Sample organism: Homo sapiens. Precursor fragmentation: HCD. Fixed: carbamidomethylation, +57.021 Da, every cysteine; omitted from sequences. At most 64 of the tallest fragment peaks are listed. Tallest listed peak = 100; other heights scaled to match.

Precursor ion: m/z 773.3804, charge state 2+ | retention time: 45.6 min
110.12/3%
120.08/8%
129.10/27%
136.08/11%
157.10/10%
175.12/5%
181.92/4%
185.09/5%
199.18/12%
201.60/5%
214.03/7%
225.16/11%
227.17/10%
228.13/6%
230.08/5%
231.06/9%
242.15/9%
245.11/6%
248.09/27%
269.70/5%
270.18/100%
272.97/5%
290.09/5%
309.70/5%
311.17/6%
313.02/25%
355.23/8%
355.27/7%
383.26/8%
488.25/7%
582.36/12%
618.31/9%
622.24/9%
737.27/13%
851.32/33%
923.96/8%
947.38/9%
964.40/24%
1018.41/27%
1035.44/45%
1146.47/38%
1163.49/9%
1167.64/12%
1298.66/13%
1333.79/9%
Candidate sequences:
* GVLLQALNDKDMND [99%]
Modified residues: none; Elemental formula: C64H108N18O24S; Calculated mass: 1544.7505 Da; Mass error: -2.7 ppm; Protein match: Kinesin-like protein KIF1B (KIF1B, O60333); Residues: 1776-1789; Taxon: Homo sapiens; Residues the ladder does not order: G1-V2, K10-D11, N13-D14
Peak assignments:
y2: 248.09
y5: 622.24
y6: 737.27
y7: 851.32
y8: 964.40
y9: 1035.44
y10: 1163.49
b2: 157.10
b3: 270.18
b4: 383.26
b6: 582.36
b11: 1167.64
b12: 1298.66
y2-H2O: 230.08
y2-NH3: 231.06
y8-NH3: 947.38
y9-NH3: 1018.41
y10-NH3: 1146.47
a2: 129.10
a4: 355.27
internal-LL-CO: 199.18
internal-LL: 227.17
internal-LN: 228.13
internal-LQ: 242.15
internal-LLQ: 355.23